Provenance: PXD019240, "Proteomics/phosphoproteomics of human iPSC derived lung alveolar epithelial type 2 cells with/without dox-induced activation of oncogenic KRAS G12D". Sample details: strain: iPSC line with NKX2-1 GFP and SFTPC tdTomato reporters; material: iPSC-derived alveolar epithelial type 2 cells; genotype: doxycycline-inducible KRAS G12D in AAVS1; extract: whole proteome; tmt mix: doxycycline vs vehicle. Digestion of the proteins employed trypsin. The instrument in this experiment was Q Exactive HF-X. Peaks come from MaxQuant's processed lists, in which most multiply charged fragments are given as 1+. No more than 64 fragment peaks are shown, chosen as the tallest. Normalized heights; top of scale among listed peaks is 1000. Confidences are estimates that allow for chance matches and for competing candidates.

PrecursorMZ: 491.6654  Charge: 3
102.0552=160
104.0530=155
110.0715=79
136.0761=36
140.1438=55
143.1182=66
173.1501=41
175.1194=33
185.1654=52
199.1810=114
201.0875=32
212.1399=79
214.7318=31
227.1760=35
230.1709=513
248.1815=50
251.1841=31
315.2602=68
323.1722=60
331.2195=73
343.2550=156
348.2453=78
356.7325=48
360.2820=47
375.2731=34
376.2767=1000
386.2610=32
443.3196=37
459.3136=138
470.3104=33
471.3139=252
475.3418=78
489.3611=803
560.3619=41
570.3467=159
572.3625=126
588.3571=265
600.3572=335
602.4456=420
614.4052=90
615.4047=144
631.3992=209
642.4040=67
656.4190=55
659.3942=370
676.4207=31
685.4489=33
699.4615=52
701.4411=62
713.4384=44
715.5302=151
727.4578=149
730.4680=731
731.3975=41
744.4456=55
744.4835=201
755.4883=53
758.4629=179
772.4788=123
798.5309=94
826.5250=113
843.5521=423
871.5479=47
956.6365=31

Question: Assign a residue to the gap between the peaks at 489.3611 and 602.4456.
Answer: Measured gap 113.0845 versus residue mass 113.0841: a match to leucine or isoleucine (L/I).

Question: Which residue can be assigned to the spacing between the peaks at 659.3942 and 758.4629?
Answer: The match is valine (V): gap 99.0687, residue mass 99.0684.

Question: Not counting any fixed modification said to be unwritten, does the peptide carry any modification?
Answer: Yes, this peptide carries a TMT 6/10/11-plex tag on K2 and a TMT 6/10/11-plex tag on K9.

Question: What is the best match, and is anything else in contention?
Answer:
1. TK(+229.16)EAVLLLK(+229.16)	99%

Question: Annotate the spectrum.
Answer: [(102.0552, "imm E"), (230.1709, "tag ion"), (376.2767, "y1"), (443.3196, "y6 2+"), (459.3136, "b2"), (489.3611, "y2"), (560.3619, "a3"), (570.3467, "b3-H2O"), (588.3571, "b3"), (602.4456, "y3"), (631.3992, "a4"), (659.3942, "b4"), (715.5302, "y4"), (730.4680, "a5"), (758.4629, "b5"), (843.5521, "a6"), (871.5479, "b6")]

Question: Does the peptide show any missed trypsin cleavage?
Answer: The number of missed sites is 1: after K2.

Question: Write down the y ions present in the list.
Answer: y1, y2, y3, y4 and y6.